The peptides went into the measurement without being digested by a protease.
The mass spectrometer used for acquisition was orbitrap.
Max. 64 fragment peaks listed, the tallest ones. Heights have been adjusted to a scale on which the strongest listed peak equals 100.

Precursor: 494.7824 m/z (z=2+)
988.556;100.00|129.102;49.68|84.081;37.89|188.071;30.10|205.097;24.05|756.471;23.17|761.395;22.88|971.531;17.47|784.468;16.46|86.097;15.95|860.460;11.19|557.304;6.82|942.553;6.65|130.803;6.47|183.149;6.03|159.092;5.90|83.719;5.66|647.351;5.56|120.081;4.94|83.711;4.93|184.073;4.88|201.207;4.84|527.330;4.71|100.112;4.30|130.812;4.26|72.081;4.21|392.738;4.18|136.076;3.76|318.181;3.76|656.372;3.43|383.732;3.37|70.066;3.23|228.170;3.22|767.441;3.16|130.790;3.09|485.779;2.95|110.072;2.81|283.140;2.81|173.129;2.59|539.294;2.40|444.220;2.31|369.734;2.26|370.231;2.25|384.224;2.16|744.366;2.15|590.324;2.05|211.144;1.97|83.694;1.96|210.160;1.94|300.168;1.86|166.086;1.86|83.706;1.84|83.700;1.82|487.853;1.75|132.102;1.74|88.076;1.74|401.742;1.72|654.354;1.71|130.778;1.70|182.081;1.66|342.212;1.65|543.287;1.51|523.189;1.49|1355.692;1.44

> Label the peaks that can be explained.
{"y(1)+": 205.097, "y(2)+": 318.181, "y(5)+": 590.324, "y(6)+": 647.351, "y(7)+": 761.395, "y(8)+": 860.460, "b(2)+": 228.170, "b(3)+": 342.212, "b(5)+": 527.330, "b(8)+": 784.468, "b(8)++": 392.738, "y(4)-H2O+": 444.220, "y(7)-NH3+": 744.366, "b(2)-H2O+": 210.160, "b(2)-NH3+": 211.144, "b(7)-NH3+": 654.354, "b(8)-NH3+": 767.441, "b(8)-H2O++": 383.732, "b(8)-NH3++": 384.224, "a(8)+": 756.471, "precursor-H2O++": 485.779, "precursor+": 988.556, "internal NGK": 300.168, "immonium V": 72.081, "immonium K-NH3": 84.081, "immonium L/I": 86.097, "immonium W": 159.092}

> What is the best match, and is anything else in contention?
KVNGKGSLW [high, 99%]

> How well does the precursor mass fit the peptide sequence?
The calculated value is m/z 494.7824, and the resulting error is +0.1 ppm.

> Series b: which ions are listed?
b2, b3, b5 and b8.